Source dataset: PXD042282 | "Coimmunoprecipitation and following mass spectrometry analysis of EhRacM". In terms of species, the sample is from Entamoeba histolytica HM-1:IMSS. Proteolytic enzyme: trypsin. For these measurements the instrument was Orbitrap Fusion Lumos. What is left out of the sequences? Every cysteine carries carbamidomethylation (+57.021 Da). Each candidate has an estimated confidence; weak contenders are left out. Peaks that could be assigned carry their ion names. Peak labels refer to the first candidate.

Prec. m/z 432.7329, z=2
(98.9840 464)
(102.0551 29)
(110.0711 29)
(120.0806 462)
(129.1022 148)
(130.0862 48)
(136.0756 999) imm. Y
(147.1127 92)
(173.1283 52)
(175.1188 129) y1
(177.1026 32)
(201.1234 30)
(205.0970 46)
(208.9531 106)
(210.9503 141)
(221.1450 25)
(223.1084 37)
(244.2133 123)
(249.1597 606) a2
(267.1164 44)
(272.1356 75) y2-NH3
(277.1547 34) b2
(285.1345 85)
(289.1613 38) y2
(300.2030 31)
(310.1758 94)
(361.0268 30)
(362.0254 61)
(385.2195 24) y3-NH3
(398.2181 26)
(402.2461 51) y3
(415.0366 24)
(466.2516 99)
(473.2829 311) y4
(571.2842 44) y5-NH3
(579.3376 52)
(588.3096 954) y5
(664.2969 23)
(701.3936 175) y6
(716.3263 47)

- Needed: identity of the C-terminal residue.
  It is arginine (R).

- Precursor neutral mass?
  First m/z − 1.00728, then × 2: 863.451 Da.

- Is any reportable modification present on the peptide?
  Yes. Modification(s): deamidation on N3.

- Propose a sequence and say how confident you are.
  YIN(+0.98)ALNR - 99%